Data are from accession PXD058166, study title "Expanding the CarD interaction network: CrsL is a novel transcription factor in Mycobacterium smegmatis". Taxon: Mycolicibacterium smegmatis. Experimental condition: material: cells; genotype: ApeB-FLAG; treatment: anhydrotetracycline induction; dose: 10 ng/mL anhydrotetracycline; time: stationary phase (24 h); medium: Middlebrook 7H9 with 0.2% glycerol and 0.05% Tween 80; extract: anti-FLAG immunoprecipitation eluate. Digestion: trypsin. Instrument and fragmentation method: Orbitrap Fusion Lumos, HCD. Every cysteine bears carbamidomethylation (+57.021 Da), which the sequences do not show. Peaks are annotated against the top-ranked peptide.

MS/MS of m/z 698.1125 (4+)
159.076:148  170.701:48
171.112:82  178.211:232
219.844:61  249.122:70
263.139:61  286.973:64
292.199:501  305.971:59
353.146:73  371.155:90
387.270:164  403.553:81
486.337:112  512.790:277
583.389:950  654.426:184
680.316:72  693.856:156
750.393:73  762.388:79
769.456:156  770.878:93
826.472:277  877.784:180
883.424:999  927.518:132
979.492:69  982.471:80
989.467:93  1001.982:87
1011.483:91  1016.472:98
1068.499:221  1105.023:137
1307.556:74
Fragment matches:
y(3) +VLR 387.270
y(4) +V 486.337
y(5) +P 583.389
y(5)^2 292.199
y(6) +A 654.426
y(7) +D 769.456
y(8) +G 826.472
y(9) +T 927.518
y(10)^2 +P 512.790
y(24)^3 877.784
b(2) +SA 159.076
b(16)^2 883.424
b(18)^2 +PT 982.471
b(20)^2 +GD 1068.499
b(19)-18^2 1001.982
precursor-17^4 693.856
int. PTGD 371.155
ID: SASEIYHVEARPQAPEPTGDAPVVLR - fairly high, 90%
Molecular formula: C122H193N35O40
Calculated mass: 2788.4144 Da
Explained intensity: 73%
Bond coverage: 9 of 25
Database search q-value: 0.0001
Source protein: ABC transporter, ATP-binding protein OppD (oppD, A0R260)
Location: 330-355
Protein's organism: Mycolicibacterium smegmatis
Neutral mass: 2788.421 Da
Residues the ladder does not order: S1-A2, S3-E16, V24-R26